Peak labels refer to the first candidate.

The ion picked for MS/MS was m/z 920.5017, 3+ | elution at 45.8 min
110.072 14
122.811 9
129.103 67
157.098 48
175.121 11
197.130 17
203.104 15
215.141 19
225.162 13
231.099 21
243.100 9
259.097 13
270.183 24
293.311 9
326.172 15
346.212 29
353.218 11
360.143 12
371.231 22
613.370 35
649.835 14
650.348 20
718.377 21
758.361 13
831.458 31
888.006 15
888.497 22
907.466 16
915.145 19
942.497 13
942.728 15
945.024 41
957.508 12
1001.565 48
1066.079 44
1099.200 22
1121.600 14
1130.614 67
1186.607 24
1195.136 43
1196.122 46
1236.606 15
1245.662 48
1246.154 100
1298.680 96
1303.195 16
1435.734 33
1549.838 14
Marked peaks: 110.07 Imm-H | 129.10 a2 | 157.10 b2 | 197.13 internal LT-H2O | 203.10 internal TE-CO | 215.14 internal LT | 231.10 internal TE | 270.18 b3 | 346.21 y4 | 353.22 b4-H2O | 360.14 internal TEE | 371.23 b4 | 613.37 y7 | 649.84 y13^2 | 718.38 y14^2 | 758.36 b7 | 831.46 y16^2 | 888.01 y17^2 | 945.02 y18^2 | 957.51 b17-H2O^2 | 1001.57 y19^2 | 1066.08 y20^2 | 1121.60 y21-H2O^2 | 1130.61 y21^2 | 1186.61 y22-NH3^2 | 1195.14 y22^2 | 1245.66 y23^2 | 1246.15 y23^2 13C | 1298.68 y13 | 1435.73 y14
Top hit: GVLTEEELNIILHPLEMTNPGIAGAK, high
Mods: none
Calculated mass: 2758.4575 Da
Intensity explained: 77%
Bonds covered: 13 of 25
From protein: Aspartate ammonia-lyase (DEACI_0064, A0A8S0WDQ2)
Position in protein: 439-464
Observed mass: 2758.483 Da
Order not shown by the fragments: G1-V2, P14-N19, P20-I22, A23-K26

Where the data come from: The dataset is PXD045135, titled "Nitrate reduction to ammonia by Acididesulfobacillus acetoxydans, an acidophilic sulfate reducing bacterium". Taxonomy: Acididesulfobacillus acetoxydans. The sample: strain: DSM 29876; material: cells; medium: anoxic basal medium with glycerol and yeast extract; time: mid-exponential phase; treatment: sulfate as electron acceptor (20 mM sulfate). The protease used was trypsin. The spectra come from Orbitrap Exploris 480, and fragmentation was by HCD.